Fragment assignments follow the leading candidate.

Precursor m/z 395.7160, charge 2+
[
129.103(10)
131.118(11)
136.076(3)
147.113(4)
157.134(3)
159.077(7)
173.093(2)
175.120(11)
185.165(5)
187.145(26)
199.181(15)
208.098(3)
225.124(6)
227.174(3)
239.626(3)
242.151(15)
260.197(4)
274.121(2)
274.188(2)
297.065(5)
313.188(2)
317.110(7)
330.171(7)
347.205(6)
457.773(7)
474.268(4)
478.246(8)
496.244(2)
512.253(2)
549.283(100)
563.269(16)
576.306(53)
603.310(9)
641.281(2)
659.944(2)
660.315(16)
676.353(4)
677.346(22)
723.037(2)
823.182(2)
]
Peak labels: 175.120 = y1; 347.205 = y3; 478.246 = y4; 239.626 = y4(2+); 549.283 = y5; 677.346 = y6; 242.151 = b2; 313.188 = b3; 660.315 = y6-NH3; 225.124 = b2-NH3; 173.093 = internal AT; 274.121 = internal AMA
Peptide matches:
- LQAMATR | secure
Chemical formula: C32H59N11O10S
Mass error: +0.9 ppm
Intensity explained: 47%
Bonds covered: 5 of 6
Precursor neutral mass: 789.417 Da
Order taken from the database: A5-T6

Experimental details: The sample analysed here came from Arabidopsis thaliana. Experimental condition: strain: Col-0; extract: anti-YFP co-immunoprecipitate. Digestion of the proteins employed trypsin. MS instrument: Q Exactive. Fragment peaks have been charge-reduced to 1+ wherever their charge could be determined.